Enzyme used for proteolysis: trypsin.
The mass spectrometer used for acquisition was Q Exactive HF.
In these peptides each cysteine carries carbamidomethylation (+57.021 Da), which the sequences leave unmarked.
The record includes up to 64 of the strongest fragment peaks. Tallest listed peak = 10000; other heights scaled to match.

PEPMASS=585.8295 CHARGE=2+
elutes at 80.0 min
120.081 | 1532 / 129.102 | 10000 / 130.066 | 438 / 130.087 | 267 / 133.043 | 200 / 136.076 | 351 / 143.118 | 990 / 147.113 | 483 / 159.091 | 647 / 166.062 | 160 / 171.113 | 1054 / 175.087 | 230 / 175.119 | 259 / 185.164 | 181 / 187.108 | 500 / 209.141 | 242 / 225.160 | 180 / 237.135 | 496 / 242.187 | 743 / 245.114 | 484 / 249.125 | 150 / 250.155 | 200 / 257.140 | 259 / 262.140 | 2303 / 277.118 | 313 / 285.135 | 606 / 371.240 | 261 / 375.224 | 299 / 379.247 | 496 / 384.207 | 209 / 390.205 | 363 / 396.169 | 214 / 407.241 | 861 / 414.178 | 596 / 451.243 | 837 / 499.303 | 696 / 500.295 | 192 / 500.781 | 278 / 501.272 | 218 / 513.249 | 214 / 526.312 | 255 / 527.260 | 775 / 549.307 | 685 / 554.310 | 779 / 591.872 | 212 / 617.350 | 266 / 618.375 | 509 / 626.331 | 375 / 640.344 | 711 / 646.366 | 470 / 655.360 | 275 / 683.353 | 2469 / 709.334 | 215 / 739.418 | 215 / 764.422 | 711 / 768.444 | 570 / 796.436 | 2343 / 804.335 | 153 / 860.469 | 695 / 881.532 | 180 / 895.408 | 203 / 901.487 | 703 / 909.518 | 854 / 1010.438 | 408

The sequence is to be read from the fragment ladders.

The precursor's neutral mass is 1169.644 Da, given m/z 585.8295 and charge 2+.

y ladder, starting at 19.018 for water plus a proton, read from the C-terminus:
y2 262.140: +243.122 = possibly D + K, or R + S (order not shown)
y3 375.224: +113.084 = L/I
y5 617.350: +242.126 = possibly E + L/I, or K + N (order not shown)
y6 764.422: +147.072 = F
y7 901.487: +137.065 = H
Remainder from the last y ion to MH+: 269.16 = unidentified residues

Reading the b ions from the N-terminus, with a proton (1.007) as the start:
b2 171.113: +170.106 = possibly A + V, or G + L/I (order not shown)
b4 407.241: +236.128 = possibly H + V (order not shown)
b5 554.310: +147.069 = F
b6 683.353: +129.043 = E
b7 796.436: +113.083 = L/I
b8 909.518: +113.082 = L/I
Delta mass, final b ion to full peptide (MH+ minus water): 243.12 = possibly D + K, or R + S (order not shown)

Across the two ladders, b 171.113 to the complement of y 901.487: 99.06 = V

The steps fix {170.106}VHFELL{243.122}, where a mass stands for residues that they leave open. Each L may be isoleucine.

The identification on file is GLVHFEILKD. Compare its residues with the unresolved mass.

The gap of 170.106 is GL, calculated 170.106.
The gap of 243.122 is KD, calculated 243.122.
Calculated mass 1169.644 Da; observed 1169.644 Da.

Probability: 99%
Peak identities: immonium F at 120.081; a2 at 143.118; b2 at 171.113; a3 at 242.187; y2-NH3 at 245.114; y2 at 262.140; y3 at 375.224; a4 at 379.247; internal VHF at 384.207; internal FEI at 390.205; internal HFE-H2O at 396.169; b4 at 407.241; internal HFE at 414.178; y7++ at 451.243; y8++ at 500.781; internal VHFE at 513.249; a5 at 526.312; internal HFEI at 527.260; b5 at 554.310; y5 at 617.350; a6 at 655.360; b6 at 683.353; y6 at 764.422; a7 at 768.444; b7 at 796.436; a8 at 881.532; y7 at 901.487; b8 at 909.518